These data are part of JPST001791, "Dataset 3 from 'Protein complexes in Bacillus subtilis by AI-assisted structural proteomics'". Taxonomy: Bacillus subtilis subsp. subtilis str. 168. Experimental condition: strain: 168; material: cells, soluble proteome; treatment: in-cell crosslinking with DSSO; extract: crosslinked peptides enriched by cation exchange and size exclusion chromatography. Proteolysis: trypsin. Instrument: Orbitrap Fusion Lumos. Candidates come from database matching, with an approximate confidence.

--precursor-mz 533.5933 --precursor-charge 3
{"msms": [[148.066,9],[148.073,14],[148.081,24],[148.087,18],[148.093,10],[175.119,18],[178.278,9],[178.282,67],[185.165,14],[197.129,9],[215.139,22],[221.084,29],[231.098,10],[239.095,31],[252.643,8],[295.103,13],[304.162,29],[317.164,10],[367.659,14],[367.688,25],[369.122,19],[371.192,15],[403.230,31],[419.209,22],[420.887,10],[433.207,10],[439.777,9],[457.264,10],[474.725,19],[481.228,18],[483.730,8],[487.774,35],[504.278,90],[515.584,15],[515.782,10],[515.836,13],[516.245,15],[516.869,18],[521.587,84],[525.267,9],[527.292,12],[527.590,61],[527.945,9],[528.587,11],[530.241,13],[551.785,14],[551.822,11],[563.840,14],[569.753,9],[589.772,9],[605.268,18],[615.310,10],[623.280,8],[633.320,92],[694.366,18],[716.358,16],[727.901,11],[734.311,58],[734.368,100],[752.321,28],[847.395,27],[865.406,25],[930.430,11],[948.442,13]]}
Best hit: ELEHNELTETVER (0.99)
Monoisotopic mass: 1597.7584 Da; Precursor mass error: -0.2 ppm; Share of listed intensity explained: 53%; Cleavages seen: 8 of 12; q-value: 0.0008; Protein: Chemotaxis protein CheA (cheA, P29072); Measured neutral mass: 1597.758 Da; Stretches of unproven order: E1-N5
Marked peaks: 734.368 -> y6 | 633.320 -> y5 | 504.278 -> y4 | 527.590 -> parent-18^3 | 734.311 -> b6-18 | 403.230 -> y3 | 304.162 -> y2 | 752.321 -> b6 | 847.395 -> b7-18 | 865.406 -> b7 | 367.688 -> y6^2 | 215.139 -> a2 | 474.725 -> b8-18^2 | 175.119 -> y1 | 605.268 -> b5-18 | 716.358 -> y6-18 | 367.659 -> b6-18^2 | 948.442 -> b8-18 | 615.310 -> y5-18 | 317.164 -> y5^2 | 231.098 -> internal-TE | 433.207 -> b7^2 | 589.772 -> b10-18^2 | 483.730 -> b8^2 | 252.643 -> y4^2 | 623.280 -> b5